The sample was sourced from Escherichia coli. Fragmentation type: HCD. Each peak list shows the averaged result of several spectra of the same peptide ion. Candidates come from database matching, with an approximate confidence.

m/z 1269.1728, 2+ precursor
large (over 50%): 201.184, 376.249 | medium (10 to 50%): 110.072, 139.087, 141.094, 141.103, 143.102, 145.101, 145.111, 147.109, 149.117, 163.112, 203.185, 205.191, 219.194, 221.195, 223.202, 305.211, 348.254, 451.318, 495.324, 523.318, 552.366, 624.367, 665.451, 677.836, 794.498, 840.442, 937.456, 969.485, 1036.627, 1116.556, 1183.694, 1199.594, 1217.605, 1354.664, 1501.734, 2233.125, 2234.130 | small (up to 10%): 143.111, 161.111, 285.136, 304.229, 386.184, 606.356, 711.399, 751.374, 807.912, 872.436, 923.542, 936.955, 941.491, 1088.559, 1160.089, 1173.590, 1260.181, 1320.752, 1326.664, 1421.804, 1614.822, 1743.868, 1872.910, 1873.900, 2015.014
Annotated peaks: y1 +K[iTRAQ8plex] = 451.318, y2 +T = 552.366, y3 +L = 665.451, y4 +E = 794.498, y5 +E = 923.542, y6 +L = 1036.627, y7 +F = 1183.694, y8 +H = 1320.752, y9 +T = 1421.804, y14 = 2015.014, b1 +[iTRAQ8plex]-A = 376.249, b2 +F = 523.318, b3 +T = 624.367, b4 +S = 711.399, b5 +E = 840.442, b6 +E = 969.485, b7 +F = 1116.556, b8 +T = 1217.605, b9 +H = 1354.664, b9^2+ = 677.836, b10 +F = 1501.734, b10^2+ = 751.374, b11 +L = 1614.822, b11^2+ = 807.912, b12 +E = 1743.868, b12^2+ = 872.436, b13 +E = 1872.910, b13^2+ = 936.955, b3-H2O = 606.356, b8-H2O = 1199.594, a1 = 348.254, a2 = 495.324, a6 = 941.491, a7 = 1088.559, a9 = 1326.664, precursor-H2O^2+ = 1260.181, internal HF = 285.136, internal FTH = 386.184, imm H = 110.072, whole tag = 305.211, b13^2+ isotope = 937.456, b13 isotope = 1873.900
Assignment: [iTRAQ8plex]-AFTSEEFTHFLEELTK[iTRAQ8plex] 99%
Theoretical neutral mass: 2536.3311 Da
Bond coverage: 15 of 15
Source protein: Enolase (eno, P0A6P9)
Residues: 267-282